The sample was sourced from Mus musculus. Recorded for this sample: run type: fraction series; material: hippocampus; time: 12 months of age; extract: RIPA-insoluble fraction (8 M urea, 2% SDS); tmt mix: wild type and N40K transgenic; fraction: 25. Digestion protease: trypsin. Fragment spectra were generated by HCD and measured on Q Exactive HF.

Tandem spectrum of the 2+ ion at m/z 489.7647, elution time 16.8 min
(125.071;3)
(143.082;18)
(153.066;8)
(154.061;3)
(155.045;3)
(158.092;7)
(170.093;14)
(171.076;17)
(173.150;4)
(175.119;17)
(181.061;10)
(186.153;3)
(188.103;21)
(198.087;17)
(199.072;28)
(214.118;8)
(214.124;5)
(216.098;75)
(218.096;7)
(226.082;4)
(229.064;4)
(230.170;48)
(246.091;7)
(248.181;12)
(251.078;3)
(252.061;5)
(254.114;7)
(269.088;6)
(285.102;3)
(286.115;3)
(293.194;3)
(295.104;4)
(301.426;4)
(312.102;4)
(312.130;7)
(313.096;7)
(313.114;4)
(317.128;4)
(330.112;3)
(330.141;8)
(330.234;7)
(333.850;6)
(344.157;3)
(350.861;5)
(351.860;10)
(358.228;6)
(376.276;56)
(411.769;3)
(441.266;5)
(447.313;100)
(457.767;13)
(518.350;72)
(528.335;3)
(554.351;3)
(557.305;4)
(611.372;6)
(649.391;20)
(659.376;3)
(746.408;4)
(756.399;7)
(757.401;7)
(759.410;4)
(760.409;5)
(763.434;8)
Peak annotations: 376.28 [y1], 447.31 [y2], 518.35 [y3], 649.39 [y4], 763.43 [y5], 216.10 [b2], 330.14 [b3], 746.41 [y5-NH3], 198.09 [b2-H2O], 199.07 [b2-NH3], 312.13 [b3-H2O], 313.11 [b3-NH3], 188.10 [a2], 143.08 [int. AA], 218.10 [int. NM-CO], 246.09 [int. NM], 317.13 [int. NMA], 230.17 [intact tag]
Shortlist:
#1 NTNMAAK(tmt) - high
Modifications: a TMT 6/10/11-plex tag on K7; Matched intensity: 64%; Backbone bonds with an ion: 5 of 6; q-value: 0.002; Source protein: Plectin (Plec, Q9QXS1); Protein's organism: Mus musculus; Order taken from the database: N1-T2